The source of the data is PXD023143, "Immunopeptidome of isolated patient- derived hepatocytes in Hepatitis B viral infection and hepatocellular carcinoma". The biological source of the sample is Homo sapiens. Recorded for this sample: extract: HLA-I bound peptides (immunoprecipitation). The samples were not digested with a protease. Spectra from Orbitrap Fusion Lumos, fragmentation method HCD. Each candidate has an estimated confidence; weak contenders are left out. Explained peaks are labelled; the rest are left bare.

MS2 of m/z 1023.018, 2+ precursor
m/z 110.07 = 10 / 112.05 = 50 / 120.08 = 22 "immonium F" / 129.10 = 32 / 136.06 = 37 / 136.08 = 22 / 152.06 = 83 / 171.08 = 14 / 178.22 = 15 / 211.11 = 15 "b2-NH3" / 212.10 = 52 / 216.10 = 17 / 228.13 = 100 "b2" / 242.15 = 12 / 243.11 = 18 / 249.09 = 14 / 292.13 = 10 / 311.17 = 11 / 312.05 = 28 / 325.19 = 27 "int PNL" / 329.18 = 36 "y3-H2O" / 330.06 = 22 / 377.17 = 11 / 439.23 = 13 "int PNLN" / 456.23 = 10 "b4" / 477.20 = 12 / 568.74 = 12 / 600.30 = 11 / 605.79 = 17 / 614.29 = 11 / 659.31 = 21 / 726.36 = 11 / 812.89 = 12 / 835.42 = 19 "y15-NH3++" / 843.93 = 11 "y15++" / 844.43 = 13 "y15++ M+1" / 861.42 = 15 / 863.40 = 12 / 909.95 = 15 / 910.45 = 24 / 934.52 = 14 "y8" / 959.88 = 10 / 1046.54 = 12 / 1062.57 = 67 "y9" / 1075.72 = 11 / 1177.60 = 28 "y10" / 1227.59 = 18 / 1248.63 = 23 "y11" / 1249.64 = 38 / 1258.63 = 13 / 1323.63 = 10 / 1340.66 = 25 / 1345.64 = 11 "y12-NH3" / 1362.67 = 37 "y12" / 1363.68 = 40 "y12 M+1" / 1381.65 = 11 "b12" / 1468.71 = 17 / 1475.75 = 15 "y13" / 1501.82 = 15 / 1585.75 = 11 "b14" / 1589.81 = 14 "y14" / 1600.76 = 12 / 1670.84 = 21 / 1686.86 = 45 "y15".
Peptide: LNMPNLNADQRNGFIQSL
How sure: 99%
PTMs: none
Calculated monoisotopic mass: 2044.0160 Da
Explained intensity: 41%
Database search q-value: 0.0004
Measured neutral mass: 2044.021 Da
Residues the ladder does not order: L1-N2, R11-N12, G13-F14, I15-L18